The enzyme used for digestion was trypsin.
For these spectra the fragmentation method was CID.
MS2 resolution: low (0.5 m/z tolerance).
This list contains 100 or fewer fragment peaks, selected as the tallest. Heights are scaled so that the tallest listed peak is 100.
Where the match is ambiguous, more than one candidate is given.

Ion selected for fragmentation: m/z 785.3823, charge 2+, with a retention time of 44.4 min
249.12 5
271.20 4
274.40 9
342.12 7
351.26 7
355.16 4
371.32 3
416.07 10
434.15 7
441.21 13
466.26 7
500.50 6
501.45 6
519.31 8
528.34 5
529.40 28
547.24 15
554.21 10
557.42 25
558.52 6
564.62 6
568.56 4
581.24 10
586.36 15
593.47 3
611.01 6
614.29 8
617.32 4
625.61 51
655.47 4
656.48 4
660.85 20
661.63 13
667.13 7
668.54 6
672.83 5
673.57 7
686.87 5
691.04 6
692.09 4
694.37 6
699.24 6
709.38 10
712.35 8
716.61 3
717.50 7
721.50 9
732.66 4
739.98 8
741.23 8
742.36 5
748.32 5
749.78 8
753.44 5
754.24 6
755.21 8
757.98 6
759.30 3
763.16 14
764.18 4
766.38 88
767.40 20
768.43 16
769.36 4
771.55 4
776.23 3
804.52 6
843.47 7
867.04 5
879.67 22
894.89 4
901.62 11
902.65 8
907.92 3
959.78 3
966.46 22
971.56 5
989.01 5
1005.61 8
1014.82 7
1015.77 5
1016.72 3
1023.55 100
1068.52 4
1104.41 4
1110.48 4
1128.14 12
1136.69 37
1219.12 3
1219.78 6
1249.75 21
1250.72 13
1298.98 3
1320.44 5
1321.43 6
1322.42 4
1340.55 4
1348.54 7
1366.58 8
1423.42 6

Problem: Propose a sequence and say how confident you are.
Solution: GATGFLGSIGQDDFGK
Match probability: 0.99
Alternatives: none

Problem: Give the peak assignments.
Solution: 351.26 y3; 416.07 b5-H2O; 434.15 b5; 466.26 y4; 519.31 a6; 529.40 b6-H2O; 547.24 b6; 581.24 y5; 586.36 b7-H2O; 709.38 y6; 721.50 y14++; 766.38 y7; 767.40 y7 isotope; 804.52 b9; 843.47 b10-H2O; 879.67 y8; 966.46 y9; 971.56 b11-H2O; 1005.61 y10-H2O; 1023.55 y10; 1136.69 y11; 1219.78 b13; 1340.55 y13; 1366.58 b14

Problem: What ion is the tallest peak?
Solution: That's y10 at m/z 1023.55, in other words the last 10 residues (GSIGQDDFGK), charge 1+.

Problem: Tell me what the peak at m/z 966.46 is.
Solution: m/z: 966.46 | Ion: y9 | Description: the last 9 residues (SIGQDDFGK), charge 1+

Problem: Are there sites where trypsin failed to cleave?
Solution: The peptide contains none.

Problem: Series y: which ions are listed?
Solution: y3, y4, y5, y6, y7, y8, y9, y10, y11, y13 and y14.